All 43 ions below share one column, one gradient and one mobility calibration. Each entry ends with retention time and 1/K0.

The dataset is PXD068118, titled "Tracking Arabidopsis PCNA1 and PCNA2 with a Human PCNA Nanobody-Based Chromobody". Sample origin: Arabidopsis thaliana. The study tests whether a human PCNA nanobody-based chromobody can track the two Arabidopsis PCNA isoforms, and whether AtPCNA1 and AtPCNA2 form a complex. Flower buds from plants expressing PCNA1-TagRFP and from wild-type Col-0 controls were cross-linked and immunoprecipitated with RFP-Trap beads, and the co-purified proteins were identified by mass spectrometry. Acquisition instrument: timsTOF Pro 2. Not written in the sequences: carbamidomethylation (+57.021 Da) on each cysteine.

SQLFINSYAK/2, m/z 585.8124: 36.9 min, 1/K0 0.887
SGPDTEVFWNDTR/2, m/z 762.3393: 42.5 min, 1/K0 0.972
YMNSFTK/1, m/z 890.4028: 17.6 min, 1/K0 1.229
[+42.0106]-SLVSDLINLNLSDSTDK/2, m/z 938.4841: 79.4 min, 1/K0 1.135
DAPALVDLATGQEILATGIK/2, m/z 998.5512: 75.5 min, 1/K0 1.192
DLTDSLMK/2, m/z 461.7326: 35.8 min, 1/K0 0.804
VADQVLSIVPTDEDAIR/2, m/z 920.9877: 60.4 min, 1/K0 1.100
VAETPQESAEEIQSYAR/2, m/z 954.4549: 35.9 min, 1/K0 1.096
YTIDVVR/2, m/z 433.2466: 29.1 min, 1/K0 0.784
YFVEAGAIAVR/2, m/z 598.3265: 44.3 min, 1/K0 0.904
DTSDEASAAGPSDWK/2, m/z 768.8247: 19.6 min, 1/K0 0.972
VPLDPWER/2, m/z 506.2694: 41.9 min, 1/K0 0.837
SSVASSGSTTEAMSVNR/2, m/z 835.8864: 16.5 min, 1/K0 1.021
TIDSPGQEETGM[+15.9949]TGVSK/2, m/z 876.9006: 14.4 min, 1/K0 1.053
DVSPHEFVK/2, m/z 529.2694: 20.0 min, 1/K0 0.845
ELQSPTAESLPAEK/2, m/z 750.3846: 26.1 min, 1/K0 0.991
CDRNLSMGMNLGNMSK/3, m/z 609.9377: 37.7 min, 1/K0 0.803
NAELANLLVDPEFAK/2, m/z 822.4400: 69.5 min, 1/K0 1.051
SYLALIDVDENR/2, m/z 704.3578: 57.6 min, 1/K0 0.966
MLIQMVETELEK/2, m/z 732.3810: 69.8 min, 1/K0 1.002
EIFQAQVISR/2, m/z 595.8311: 37.5 min, 1/K0 0.877
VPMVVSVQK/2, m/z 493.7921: 28.9 min, 1/K0 0.827
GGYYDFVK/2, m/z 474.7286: 32.8 min, 1/K0 0.818
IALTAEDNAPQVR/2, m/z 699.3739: 28.5 min, 1/K0 0.989
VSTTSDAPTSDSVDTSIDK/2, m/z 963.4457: 20.4 min, 1/K0 1.141
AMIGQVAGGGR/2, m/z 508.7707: 18.9 min, 1/K0 0.820
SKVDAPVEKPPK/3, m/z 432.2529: 12.1 min, 1/K0 0.763
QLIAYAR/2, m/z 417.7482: 23.0 min, 1/K0 0.791
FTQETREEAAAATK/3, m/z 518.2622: 12.3 min, 1/K0 0.790
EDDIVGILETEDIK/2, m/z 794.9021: 66.3 min, 1/K0 1.029
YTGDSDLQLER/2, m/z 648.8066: 22.9 min, 1/K0 0.921
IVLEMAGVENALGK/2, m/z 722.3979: 61.3 min, 1/K0 0.991
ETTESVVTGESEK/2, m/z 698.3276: 14.4 min, 1/K0 0.933
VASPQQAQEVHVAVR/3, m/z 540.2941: 19.5 min, 1/K0 0.823
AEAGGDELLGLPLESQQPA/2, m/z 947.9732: 68.1 min, 1/K0 1.100
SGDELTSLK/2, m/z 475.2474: 21.3 min, 1/K0 0.794
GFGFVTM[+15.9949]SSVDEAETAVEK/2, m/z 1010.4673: 55.1 min, 1/K0 1.148
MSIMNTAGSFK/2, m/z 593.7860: 39.1 min, 1/K0 0.886
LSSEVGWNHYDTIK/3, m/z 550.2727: 33.2 min, 1/K0 0.834
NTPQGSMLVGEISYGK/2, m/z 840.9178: 45.5 min, 1/K0 1.036
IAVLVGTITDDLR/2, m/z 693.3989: 66.0 min, 1/K0 0.981
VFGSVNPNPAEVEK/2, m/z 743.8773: 31.7 min, 1/K0 0.988
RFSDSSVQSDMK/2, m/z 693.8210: 14.6 min, 1/K0 0.962